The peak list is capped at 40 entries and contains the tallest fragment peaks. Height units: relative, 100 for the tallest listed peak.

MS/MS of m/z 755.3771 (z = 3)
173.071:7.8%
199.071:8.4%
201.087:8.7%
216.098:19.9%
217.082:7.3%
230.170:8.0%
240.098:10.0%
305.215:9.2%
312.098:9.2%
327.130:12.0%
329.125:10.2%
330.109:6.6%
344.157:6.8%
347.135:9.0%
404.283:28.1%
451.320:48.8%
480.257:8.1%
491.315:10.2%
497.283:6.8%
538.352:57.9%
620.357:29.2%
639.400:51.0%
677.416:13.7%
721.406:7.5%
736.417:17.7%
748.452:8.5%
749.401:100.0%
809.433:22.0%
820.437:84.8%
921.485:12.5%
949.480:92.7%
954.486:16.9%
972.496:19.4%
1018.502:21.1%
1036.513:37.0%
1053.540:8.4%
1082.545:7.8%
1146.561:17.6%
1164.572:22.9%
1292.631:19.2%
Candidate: (tmtpro)-VSEEAESQQW(diox)DTSK(tmtpro)
Assignment confidence: probable, 90%
Elemental formula: C83[13C]14H152N20[15N]4O37 | Error: -0.3 ppm | Observed mass: 2263.109 Da
Assignments: internal SE-H2O 199.071, internal EA 201.087, internal SQ 216.098, internal SE 217.082, tag ion 305.215, internal SQQ 344.157, internal QW(diox) 347.135, b1+ 404.283, y1+ 451.320, b2+ 491.315, y2+ 538.352, b3+ 620.357, y3+ 639.400, a4+ 721.406, y4-H2O+ 736.417, b4+ 749.401, b5+ 820.437, a6+ 921.485, b6+ 949.480, y5-H2O+ 954.486, y5+ 972.496, b7-H2O+ 1018.502, b7+ 1036.513, y6-H2O+ 1082.545, b8-H2O+ 1146.561, b8+ 1164.572, b9+ 1292.631

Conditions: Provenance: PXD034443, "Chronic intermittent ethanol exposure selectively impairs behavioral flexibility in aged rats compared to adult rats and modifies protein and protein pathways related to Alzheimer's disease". The sample under study is from Rattus norvegicus. Experimental condition: material: hippocampus; time: young adult (8 weeks old at start); tmt mix: ethanol gavage and water gavage rats; fraction: 11. Enzymatic digestion was performed using trypsin. Spectra were acquired on Q Exactive HF.